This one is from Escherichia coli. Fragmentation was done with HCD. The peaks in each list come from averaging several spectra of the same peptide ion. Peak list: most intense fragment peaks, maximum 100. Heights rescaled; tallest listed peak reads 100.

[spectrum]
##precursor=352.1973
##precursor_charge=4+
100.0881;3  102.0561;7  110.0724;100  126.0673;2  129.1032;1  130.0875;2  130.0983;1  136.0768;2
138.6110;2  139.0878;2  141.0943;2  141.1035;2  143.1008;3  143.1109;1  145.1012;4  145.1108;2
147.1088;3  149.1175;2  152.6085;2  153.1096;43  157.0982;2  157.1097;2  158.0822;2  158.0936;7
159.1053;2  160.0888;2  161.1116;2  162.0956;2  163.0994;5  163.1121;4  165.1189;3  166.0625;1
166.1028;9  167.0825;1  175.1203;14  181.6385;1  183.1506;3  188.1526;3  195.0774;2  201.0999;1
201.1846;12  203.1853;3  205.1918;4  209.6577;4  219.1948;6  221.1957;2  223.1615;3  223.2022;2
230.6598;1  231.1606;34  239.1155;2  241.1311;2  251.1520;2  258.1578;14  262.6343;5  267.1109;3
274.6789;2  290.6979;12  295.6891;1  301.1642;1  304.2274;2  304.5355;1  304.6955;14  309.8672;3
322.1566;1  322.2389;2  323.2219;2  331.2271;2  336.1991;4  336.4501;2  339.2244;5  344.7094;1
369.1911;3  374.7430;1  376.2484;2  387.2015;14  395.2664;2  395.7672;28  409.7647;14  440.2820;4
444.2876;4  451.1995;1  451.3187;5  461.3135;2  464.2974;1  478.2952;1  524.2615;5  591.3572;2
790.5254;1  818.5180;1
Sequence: (+304.21)-RFPLHEM(+15.99)R
Chance of being right: 0.99
Modified residues: an iTRAQ 8-plex tag on the N-terminus and oxidation on M7
Bond coverage: 6 of 7
Fragment annotation:
  102.0561 imm(E)
  110.0724 imm(H)
  157.1097 y1-H2O
  158.0936 y1-NH3
  175.1203 y1
  231.1606 b1²⁺
  258.1578 y2-CH4SO
  295.6891 b2-H2O²⁺
  304.6955 b2²⁺
  322.1566 y2
  336.1991 precursor-CH4SO⁴⁺
  336.4501 precursor-CH4SO⁴⁺ isotope
  344.7094 b3-NH3²⁺
  387.2015 y3-CH4SO
  409.7647 b4²⁺
  451.1995 y3
  461.3135 b1
  478.2952 b5²⁺
  524.2615 y4-CH4SO
  591.3572 b2-NH3
  790.5254 a4
  818.5180 b4